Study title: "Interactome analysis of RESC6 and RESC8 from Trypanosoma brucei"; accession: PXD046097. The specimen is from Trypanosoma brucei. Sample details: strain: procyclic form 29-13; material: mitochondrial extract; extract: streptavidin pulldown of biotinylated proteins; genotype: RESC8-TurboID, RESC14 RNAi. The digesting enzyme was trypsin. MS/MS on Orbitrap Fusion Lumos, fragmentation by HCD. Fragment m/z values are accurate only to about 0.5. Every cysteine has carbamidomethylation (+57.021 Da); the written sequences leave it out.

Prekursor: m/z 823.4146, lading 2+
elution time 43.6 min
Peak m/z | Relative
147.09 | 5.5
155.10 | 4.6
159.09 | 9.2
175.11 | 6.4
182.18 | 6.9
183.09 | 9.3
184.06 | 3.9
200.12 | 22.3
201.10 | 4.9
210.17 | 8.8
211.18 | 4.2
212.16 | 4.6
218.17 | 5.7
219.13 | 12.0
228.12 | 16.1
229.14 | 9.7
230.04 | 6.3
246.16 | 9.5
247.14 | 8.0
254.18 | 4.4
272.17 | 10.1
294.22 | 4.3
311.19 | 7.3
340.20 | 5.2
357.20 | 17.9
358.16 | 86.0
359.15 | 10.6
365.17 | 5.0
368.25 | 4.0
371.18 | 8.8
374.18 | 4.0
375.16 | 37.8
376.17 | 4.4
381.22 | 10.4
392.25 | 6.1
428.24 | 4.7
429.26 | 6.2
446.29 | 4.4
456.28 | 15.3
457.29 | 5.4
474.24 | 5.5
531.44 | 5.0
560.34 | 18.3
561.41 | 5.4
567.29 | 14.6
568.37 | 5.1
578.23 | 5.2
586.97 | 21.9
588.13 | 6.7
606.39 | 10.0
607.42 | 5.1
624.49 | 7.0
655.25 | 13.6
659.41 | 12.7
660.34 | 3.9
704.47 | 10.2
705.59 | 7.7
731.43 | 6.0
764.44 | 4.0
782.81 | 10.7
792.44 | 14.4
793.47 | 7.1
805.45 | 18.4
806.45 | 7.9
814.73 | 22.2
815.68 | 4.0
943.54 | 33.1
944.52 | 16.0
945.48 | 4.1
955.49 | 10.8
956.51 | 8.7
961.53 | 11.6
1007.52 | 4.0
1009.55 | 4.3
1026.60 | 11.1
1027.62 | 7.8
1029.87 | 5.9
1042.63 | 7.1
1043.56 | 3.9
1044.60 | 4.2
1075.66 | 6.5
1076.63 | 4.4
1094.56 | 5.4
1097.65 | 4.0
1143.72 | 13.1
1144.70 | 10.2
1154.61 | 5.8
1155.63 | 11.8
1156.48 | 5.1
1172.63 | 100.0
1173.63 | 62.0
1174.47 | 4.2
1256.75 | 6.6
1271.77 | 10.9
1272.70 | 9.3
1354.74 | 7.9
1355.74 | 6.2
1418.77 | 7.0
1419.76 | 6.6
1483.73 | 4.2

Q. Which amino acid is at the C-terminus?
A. Lysine, written K.

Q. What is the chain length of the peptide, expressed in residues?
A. Residues: 14.

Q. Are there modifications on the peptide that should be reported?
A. Yes. The peptide carries the following: oxidation on M3.

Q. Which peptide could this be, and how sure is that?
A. QVM(ox)VPNGVTHWYAK
Conf.: 99%
Lower-ranked matches: -

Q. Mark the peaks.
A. y10 at 1172.63, b3-17 at 358.16, y10 13C at 1173.63, b3 at 375.16, y8-18 at 943.54, a2 or y2-18 at 200.12, parent-18^2 at 814.73, y10^2 at 586.97, y6 at 805.45, b3-18 at 357.20, b2 at 228.12, b4-18 at 456.28, y4 at 567.29, y10-17 at 1155.63, y8 at 961.53, y11 at 1271.77, b3-17 13C at 359.15, y3 at 381.22, y5 at 704.47, y11 13C at 1272.70, Imm-W at 159.09, b2-18 at 210.17, y6 13C at 806.45, y12 at 1418.77, y12 13C at 1419.76, y9 at 1075.66, y10-18 at 1154.61, y2 at 218.17, y1 at 147.09, b4 at 474.24, y4 13C at 568.37, y10-17 13C at 1156.48, a4 at 446.29, y9 13C at 1076.63, b3 13C at 376.17

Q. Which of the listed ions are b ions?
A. b2, b3 and b4.

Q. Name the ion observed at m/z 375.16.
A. The signal at m/z 375.16 corresponds to b3, namely the first 3 residues (QVM), charge 1+.

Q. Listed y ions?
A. y1, y2, y3, y4, y5, y6, y8, y9, y10, y11 and y12.

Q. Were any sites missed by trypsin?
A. The peptide contains none.